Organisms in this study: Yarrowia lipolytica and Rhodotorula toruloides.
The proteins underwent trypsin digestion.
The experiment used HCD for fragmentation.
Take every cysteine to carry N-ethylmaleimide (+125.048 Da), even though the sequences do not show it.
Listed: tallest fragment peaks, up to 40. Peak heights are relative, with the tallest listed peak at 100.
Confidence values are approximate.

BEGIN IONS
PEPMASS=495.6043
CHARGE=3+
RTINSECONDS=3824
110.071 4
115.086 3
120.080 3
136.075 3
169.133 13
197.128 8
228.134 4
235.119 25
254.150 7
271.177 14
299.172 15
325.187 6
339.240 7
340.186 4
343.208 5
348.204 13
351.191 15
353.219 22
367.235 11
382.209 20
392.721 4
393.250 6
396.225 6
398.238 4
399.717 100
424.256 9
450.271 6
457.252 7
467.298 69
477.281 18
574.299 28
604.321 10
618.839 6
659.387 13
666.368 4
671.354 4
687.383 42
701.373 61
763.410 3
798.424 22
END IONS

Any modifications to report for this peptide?
None to report.

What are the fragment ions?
{"343.21": "y3", "457.25": "y4", "604.32": "y5", "701.37": "y6", "351.19": "y6^2+", "798.42": "y7", "399.72": "y7^2+", "235.12": "b2", "348.20": "b3", "574.30": "b5", "687.38": "b6", "392.72": "b7^2+", "659.39": "a6", "340.19": "int(LPE)", "110.07": "Imm-H", "120.08": "Imm-F"}

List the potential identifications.
1. PHLPEIPPFNPAR | 99%

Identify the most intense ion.
The ion at m/z 399.717 is y7^2+, corresponding to the last 7 residues (PPFNPAR), charge 2+.

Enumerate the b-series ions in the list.
b2, b3, b5, b6 and b7.